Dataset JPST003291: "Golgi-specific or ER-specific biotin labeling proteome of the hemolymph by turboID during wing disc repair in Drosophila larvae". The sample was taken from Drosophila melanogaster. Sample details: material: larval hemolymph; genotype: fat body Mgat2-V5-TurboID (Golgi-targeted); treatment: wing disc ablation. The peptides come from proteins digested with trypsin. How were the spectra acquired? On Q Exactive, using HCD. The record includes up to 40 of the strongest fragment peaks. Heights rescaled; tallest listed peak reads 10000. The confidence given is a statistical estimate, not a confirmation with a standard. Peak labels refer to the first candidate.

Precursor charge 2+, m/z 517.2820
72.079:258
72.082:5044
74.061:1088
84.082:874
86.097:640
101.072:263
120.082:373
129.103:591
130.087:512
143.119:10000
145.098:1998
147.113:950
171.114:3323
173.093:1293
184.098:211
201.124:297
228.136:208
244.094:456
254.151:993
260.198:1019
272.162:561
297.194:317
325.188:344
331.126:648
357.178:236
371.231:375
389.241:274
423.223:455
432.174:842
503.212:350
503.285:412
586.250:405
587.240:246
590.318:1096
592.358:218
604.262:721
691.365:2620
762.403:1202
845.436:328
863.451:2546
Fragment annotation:
y1 +K	147.113
y2 +I	260.198
y3 +E	389.241
y4 +N	503.285
y5 +S	590.318
y6 +T	691.365
y7 +A	762.403
y8 +T	863.451
b2 +AV	171.114
b3 +T	272.162
y1-H2O	129.103
y1-NH3	130.087
y3-H2O	371.231
y8-H2O	845.436
y8-H2O++	423.223
b3-H2O	254.151
b4-H2O	325.188
a2	143.119
TA-CO internal	145.098
TA internal	173.093
VT internal	201.124
NE internal	244.094
SNE internal	331.126
NEI internal	357.178
TSNE internal	432.174
imm(V)	72.082
imm(T)	74.061
imm(K-NH3)	84.082
imm(L/I)	86.097
ID: AVTATSNEIK (very high, 99%)
Molecular formula: C43H76N12O17
Theoretical neutral mass: 1032.5451 Da
Precursor mass error: +4.2 ppm
Source protein: Avidin (AVD, P02701)
Organism: Gallus gallus
Termini: one end was not made by the enzyme
Order not fixed by the main ion series: A1-V2